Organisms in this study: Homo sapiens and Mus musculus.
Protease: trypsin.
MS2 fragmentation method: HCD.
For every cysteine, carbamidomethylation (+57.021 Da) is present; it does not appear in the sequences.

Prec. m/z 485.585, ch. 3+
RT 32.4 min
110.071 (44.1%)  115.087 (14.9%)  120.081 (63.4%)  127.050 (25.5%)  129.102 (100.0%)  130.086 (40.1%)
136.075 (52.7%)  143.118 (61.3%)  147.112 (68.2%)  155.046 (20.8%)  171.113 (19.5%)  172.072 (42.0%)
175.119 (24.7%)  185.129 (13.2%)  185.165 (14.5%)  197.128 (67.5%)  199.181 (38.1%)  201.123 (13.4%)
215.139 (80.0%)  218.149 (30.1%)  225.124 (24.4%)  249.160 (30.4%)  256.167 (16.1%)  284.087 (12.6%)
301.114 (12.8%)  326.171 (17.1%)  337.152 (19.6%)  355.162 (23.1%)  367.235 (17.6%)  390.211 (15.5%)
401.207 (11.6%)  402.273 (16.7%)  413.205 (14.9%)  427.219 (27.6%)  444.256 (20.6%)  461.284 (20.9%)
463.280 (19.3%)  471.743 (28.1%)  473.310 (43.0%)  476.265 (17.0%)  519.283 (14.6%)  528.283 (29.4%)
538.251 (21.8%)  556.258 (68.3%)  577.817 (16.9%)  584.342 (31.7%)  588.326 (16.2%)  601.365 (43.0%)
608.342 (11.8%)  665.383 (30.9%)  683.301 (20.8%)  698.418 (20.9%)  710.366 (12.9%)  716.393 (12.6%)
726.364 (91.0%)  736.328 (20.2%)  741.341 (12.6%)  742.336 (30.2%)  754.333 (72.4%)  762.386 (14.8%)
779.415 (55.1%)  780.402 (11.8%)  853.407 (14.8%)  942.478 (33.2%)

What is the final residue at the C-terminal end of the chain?
Lysine (K)

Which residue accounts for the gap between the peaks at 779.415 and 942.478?
Observed 163.063, residue mass 163.063, matched to tyrosine (Y).

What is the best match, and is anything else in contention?
GNEVLYNGFTGRK, probability 0.99

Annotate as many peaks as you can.
147.112 -> y1 +K; 461.284 -> y4 +TGR; 779.415 -> y7 +NGF; 390.211 -> y7^2; 942.478 -> y8 +Y; 471.743 -> y8^2; 528.283 -> y9^2 +L; 577.817 -> y10^2 +V; 172.072 -> b2 +GN; 301.114 -> b3 +E; 129.102 -> y1-H2O; 130.086 -> y1-NH3; 444.256 -> y4-NH3; 762.386 -> y7-NH3; 519.283 -> y9-H2O^2; 155.046 -> b2-NH3; 284.087 -> b3-NH3; 120.081 -> imm F; 136.075 -> imm Y
Apparently also in the isolation window: SDIHTEAVQAALAK, charge 3, m/z 485.26; its peaks: 218.149 -> y2; 402.273 -> y4; 473.310 -> y5; 601.365 -> y6; 683.301 -> b6; 754.333 -> b7; 853.407 -> b8